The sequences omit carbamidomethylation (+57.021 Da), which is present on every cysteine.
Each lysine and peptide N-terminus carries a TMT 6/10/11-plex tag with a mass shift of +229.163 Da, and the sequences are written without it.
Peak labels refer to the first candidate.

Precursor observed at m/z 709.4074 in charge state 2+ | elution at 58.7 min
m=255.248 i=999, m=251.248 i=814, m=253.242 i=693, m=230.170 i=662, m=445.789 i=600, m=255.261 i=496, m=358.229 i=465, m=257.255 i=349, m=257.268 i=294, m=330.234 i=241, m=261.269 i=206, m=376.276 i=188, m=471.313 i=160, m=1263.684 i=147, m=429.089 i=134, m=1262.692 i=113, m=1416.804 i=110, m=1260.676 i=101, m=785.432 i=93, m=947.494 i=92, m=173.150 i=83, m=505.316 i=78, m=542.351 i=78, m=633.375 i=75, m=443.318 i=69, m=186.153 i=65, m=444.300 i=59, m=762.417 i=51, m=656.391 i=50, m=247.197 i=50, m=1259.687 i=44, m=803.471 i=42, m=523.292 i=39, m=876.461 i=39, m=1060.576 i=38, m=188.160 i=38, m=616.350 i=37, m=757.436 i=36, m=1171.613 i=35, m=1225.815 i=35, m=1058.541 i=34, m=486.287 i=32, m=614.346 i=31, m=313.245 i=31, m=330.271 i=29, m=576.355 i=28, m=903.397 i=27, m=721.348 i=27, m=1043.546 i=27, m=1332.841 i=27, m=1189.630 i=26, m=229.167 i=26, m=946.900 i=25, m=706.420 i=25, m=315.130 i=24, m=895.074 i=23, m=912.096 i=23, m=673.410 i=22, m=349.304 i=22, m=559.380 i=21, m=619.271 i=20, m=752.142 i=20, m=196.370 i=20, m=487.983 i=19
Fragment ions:
- 230.170: whole tag
- 315.130: internal-ANE
- 330.234: a1
- 358.229: b1
- 376.276: y1
- 443.318: a2
- 471.313: b2
- 505.316: y2
- 542.351: b3
- 616.350: y3-NH3
- 633.375: y3
- 656.391: b4
- 757.436: a5
- 762.417: y4
- 785.432: b5
- 876.461: y5
- 947.494: y6
- 1043.546: y7-NH3
- 1060.576: y7
Putative IDs: {"QLANEQEK": 0.99}
Modified residues: only the fixed ones | Molecular formula: C55[13C]8H106N14[15N]2O20 | Calculated monoisotopic mass: 1416.7978 Da | Error: +1.7 ppm | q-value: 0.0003

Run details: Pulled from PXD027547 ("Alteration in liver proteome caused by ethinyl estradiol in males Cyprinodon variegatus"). The sample comes from Cyprinodon variegatus. Sample details: run type: fraction series; material: liver; sex: male; TMT mix: 5 ethinyl estradiol 100 ng/L pools and 5 solvent control (DMSO) pools; time: 7 days exposure. Enzymatic digestion was performed using trypsin. Note that the instrument was LTQ Orbitrap Elite.